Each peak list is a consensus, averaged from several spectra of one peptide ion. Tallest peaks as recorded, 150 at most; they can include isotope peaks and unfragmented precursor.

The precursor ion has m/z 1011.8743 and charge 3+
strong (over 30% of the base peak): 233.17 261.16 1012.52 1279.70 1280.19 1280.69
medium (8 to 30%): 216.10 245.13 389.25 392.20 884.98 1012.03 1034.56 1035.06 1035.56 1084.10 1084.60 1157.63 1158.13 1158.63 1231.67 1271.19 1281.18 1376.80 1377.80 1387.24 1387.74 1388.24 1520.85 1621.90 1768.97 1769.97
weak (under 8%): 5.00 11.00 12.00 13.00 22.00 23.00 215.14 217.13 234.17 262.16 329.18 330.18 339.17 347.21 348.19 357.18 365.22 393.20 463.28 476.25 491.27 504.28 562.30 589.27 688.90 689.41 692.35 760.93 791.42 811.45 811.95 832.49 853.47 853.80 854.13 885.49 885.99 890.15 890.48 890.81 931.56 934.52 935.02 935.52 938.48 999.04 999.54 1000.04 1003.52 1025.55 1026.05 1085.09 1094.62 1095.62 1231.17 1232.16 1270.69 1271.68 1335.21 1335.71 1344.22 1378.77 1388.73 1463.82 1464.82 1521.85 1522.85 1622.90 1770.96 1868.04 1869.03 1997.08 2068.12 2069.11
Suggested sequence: FLSQPFFVAEVFTGSPGKYVSLKDTIR (confidence 99%)
Modifications: none | Calculated monoisotopic mass: 3032.6011 Da | Explained intensity: 61% | Bond coverage: 19 of 26 | Protein match: ATP synthase subunit beta (atpD, P0ABB4) | Organism: Escherichia coli | Residues the ladder does not order: F1-L2, P16-K18, S21-K23, T25-R27
Fragment assignments: 389.25 y3 | 504.28 y4 | 832.49 y7 | 931.56 y8 | 1094.62 y9 | 1376.80 y12 | 688.90 y12(2+) | 1463.82 y13 | 1520.85 y14 | 760.93 y14(2+) | 1621.90 y15 | 811.45 y15(2+) | 1768.97 y16 | 884.98 y16(2+) | 1868.04 y17 | 934.52 y17(2+) | 1997.08 y18 | 999.04 y18(2+) | 2068.12 y19 | 1034.56 y19(2+) | 1084.10 y20(2+) | 1157.63 y21(2+) | 1231.17 y22(2+) | 1387.24 y25(2+) | 261.16 b2 | 348.19 b3 | 476.25 b4 | 1025.55 y19-H2O(2+) | 1270.69 y23-H2O(2+) | 1335.21 y24-NH3(2+) | 330.18 b3-H2O | 233.17 a2 | 215.14 internal-TI | 216.10 internal-SQ | 217.13 internal-PF-CO | 245.13 internal-PF | 329.18 internal-LSQ | 392.20 internal-PFF | 491.27 internal-PFFV | 562.30 internal-PFFVA | 234.17 a2 13C | 262.16 b2 13C | 393.20 internal-PFF 13C | 689.41 y12(2+) 13C | 811.95 y15(2+) 13C | 885.49 y16(2+) 13C | 885.99 y16(2+) 13C2 | 935.02 y17(2+) 13C | 935.52 y17(2+) 13C2 | 999.54 y18(2+) 13C | 1000.04 y18(2+) 13C2 | 1026.05 y19-H2O(2+) 13C | 1035.06 y19(2+) 13C | 1035.56 y19(2+) 13C2 | 1084.60 y20(2+) 13C | 1085.09 y20(2+) 13C2 | 1095.62 y9 13C | 1158.13 y21(2+) 13C | 1158.63 y21(2+) 13C2 | 1231.67 y22(2+) 13C | 1232.16 y22(2+) 13C2 | 1271.19 y23-H2O(2+) 13C | 1271.68 y23-H2O(2+) 13C2 | 1335.71 y24-NH3(2+) 13C | 1377.80 y12 13C | 1387.74 y25(2+) 13C | 1388.24 y25(2+) 13C2 | 1388.73 y25(2+) 13C3 | 1464.82 y13 13C | 1521.85 y14 13C | 1522.85 y14 13C2 | 1622.90 y15 13C | 1769.97 y16 13C | 1770.96 y16 13C2 | 1869.03 y17 13C | 2069.11 y19 13C

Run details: The sample originates from Escherichia coli. Ion dissociation was performed by HCD.